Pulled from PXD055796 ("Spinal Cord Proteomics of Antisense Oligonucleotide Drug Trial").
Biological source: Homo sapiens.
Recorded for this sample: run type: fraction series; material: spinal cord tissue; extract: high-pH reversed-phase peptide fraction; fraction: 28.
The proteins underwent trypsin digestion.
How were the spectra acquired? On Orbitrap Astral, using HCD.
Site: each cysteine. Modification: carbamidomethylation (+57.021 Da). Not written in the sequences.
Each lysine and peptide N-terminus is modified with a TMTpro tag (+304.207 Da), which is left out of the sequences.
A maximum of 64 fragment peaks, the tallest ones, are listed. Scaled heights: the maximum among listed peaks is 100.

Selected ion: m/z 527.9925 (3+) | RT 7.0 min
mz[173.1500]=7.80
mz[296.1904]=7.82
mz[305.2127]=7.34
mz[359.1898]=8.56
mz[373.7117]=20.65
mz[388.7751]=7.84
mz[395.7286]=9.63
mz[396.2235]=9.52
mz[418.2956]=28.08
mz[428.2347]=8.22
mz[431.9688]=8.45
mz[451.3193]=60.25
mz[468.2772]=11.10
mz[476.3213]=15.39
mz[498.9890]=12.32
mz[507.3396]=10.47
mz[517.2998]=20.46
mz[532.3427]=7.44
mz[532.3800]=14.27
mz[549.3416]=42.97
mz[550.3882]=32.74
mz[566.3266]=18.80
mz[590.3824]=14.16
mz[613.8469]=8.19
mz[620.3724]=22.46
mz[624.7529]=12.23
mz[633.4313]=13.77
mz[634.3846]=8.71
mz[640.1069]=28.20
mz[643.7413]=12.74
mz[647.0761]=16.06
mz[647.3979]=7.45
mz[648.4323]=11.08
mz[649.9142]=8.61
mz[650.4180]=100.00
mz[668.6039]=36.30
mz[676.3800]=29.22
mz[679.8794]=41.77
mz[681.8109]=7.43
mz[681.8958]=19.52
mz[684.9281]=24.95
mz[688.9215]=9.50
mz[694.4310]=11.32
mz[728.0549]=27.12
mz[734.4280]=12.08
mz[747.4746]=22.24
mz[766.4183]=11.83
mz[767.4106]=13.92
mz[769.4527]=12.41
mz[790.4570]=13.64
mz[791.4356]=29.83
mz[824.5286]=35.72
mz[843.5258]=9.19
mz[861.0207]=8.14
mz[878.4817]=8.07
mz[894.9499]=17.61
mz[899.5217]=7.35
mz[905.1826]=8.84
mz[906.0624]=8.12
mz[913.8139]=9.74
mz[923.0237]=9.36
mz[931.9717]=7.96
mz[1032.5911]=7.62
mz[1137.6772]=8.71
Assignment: LMANGQLVK (confidence 99%)
Mods: only the fixed ones | Molecular formula: C58[13C]14H126N14[15N]4O18S | Theoretical neutral mass: 1580.9569 Da | Intensity explained: 23% | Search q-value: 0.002 | Precursor neutral mass: 1580.956 Da | Cleavage: one end was not made by the enzyme | Order not shown by the fragments: Q6-L7
Fragment ions: tag ion 305.21, b1+ 418.30, y1+ 451.32, y2-H2O+ 532.38, b2+ 549.34, y2+ 550.39, b3+ 620.37, b4+ 734.43, b5+ 791.44, b7+ 1032.59